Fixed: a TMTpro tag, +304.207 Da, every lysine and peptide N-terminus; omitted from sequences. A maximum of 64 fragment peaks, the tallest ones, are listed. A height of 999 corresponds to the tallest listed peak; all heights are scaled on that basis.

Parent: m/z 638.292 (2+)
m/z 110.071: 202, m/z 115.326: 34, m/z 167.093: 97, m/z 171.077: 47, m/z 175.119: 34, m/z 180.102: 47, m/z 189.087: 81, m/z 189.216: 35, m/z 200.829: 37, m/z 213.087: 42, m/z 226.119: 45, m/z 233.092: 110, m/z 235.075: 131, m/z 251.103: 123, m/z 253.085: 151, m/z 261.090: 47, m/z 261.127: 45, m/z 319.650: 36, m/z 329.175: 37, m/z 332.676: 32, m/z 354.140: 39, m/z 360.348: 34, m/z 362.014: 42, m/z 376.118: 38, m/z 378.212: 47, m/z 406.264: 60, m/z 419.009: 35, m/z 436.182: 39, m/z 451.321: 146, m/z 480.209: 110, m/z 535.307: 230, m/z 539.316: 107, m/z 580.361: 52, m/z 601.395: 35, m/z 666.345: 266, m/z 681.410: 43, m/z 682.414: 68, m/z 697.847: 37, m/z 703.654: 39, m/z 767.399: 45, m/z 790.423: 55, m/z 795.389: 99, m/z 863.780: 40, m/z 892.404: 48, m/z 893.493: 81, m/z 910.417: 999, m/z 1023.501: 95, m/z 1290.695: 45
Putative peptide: TEMEDLM[Oxidation]S
Match confidence: almost certain
Formula: C45[13C]7H87N9[15N]2O21S2
Calculated monoisotopic mass: 1274.5695 Da
Intensity explained: 53%
Organism: Mus musculus
Marked peaks: 189.087 y2-CH4SO, 235.075 y2-H2O, 253.085 y2, 261.090 internal-EM, 261.127 internal-LM[Oxidation], 376.118 internal-MED, 406.264 b1, 535.307 b2, 666.345 b3, 767.399 a4, 795.389 b4, 892.404 b5-H2O, 910.417 b5, 1023.501 b6

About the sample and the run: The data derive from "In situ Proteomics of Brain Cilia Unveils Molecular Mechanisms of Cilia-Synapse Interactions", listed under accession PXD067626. Taxonomy: Mus musculus. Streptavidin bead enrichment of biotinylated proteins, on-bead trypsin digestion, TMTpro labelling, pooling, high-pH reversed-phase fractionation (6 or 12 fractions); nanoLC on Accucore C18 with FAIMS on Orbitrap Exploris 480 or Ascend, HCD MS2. Experimental condition: extract: streptavidin-enriched biotinylated proteins; fraction: fraction 2. Peptides were produced with trypsin as the protease. Spectra were acquired by HCD fragmentation.